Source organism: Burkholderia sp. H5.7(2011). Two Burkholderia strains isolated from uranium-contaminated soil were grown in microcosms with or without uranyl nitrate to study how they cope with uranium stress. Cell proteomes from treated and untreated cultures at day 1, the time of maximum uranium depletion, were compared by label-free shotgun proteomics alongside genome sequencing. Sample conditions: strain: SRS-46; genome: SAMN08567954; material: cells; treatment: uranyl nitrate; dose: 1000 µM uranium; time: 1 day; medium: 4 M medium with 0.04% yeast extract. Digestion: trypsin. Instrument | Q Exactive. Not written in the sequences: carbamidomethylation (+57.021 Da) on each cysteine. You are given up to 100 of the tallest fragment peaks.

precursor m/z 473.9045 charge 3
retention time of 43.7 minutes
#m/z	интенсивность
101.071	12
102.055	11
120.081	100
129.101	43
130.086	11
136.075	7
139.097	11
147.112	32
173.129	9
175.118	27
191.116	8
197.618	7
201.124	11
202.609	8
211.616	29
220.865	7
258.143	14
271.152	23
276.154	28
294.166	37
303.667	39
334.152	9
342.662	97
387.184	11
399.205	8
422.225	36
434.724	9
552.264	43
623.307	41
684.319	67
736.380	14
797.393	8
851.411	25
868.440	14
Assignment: RHQFDLAFEEK
Confidence: confident
Elemental formula: C64H94N18O19
Error: -1.8 ppm
Intensity explained: 82%
Bonds covered: 8 of 10
Order taken from the database: R1-H2, F8-E9
Assignments: immonium Q = 101.071 | immonium E = 102.055 | immonium F = 120.081 | y1-18 = 129.101 | y1-17 = 130.086 | y1 = 147.112 | b3-18(2+) = 202.609 | b3(2+) = 211.616 | y2-18 = 258.143 | y2 = 276.154 | b2 = 294.166 | b5-17(2+) = 334.152 | b5(2+) = 342.662 | y3-18 = 387.184 | b6(2+) = 399.205 | b3 = 422.225 | b7(2+) = 434.724 | y4 = 552.264 | y5 = 623.307 | b5 = 684.319 | y6 = 736.380 | y7 = 851.411 | b7 = 868.440